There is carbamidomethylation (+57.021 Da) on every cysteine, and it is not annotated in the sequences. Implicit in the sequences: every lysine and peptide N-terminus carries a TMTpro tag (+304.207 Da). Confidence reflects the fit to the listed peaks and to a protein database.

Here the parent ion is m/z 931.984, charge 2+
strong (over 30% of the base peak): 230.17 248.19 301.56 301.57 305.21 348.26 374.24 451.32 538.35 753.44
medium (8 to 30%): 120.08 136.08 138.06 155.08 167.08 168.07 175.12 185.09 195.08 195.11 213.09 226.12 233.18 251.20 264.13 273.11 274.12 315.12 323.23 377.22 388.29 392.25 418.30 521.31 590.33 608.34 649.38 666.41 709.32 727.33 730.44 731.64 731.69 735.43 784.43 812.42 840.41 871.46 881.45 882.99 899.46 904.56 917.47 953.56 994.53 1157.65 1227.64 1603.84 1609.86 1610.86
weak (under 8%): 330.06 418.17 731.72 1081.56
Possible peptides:
1) SFS[Phospho]GFSISQSK | 70%
2) S[Phospho]FSGFSISQSK | 25%
The fragments leave the site open.
Interpreted peaks, taking the likeliest candidate: 451.32 (y1); 538.35 (y2); 666.41 (y3); 753.44 (y4); 953.56 (y6); 1157.65 (y8); 392.25 (b1); 649.38 (y3-NH3); 735.43 (y4-H2O); 521.31 (b2-H2O); 608.34 (b3-H3PO4); 812.42 (b5-H3PO4); 899.46 (b6-H3PO4); 1227.64 (b9-H3PO4); 882.99 (precursor-H3PO4 2+); 120.08 (imm. F); 305.21 (tag ion)

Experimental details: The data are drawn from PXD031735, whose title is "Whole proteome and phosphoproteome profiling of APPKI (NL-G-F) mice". Organism: Mus musculus. Sample details: material: brain. Cleaved with trypsin. The fragmentation method was HCD, and the measurements were made on Q Exactive HF.